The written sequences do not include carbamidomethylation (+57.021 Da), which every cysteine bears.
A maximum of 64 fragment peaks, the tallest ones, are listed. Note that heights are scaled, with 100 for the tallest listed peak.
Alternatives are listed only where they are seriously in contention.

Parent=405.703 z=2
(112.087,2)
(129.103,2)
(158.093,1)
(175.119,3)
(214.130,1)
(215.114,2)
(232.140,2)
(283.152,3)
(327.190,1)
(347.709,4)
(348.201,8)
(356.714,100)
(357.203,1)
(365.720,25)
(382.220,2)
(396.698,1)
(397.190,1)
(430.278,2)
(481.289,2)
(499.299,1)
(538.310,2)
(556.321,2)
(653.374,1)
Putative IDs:
1. RGS[Phospho]VVGR (99%)
Mods: phosphorylation on S3; Elemental formula: C29H56N13O12P; Calculated monoisotopic mass: 809.3909 Da; Matched intensity: 75%; Backbone bonds with an ion: 4 of 6; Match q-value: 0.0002; Protein: Sorting nexin-33 (SNX33, Q8WV41); Residues: 175-181; Organism: Homo sapiens; Precursor neutral mass: 809.391 Da; Stretches of unproven order: R1-G2
Marked peaks: immonium R-NH3 at 112.087, y1-NH3 at 158.093, y1 at 175.119, b2 at 214.130, y2-NH3 at 215.114, y2 at 232.140, b3-H3PO4 at 283.152, parent-H3PO4^2+ at 356.714, b4-H3PO4 at 382.220, parent-H2O^2+ at 396.698, parent-NH3^2+ at 397.190, y4 at 430.278, b5-H3PO4 at 481.289, y5-H3PO4 at 499.299, b6-H3PO4 at 538.310, y6-H3PO4 at 556.321

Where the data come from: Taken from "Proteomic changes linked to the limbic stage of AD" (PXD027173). Taxonomy: Homo sapiens. The sample: material: brain tissue, entorhinal cortex; clinical group: Alzheimer's disease (Braak stage III-IV); extract: Fe(III)-IMAC phosphopeptide enrichment. Digestion of the proteins employed trypsin. The instrument in this experiment was Q Exactive HF; ions were fragmented by HCD.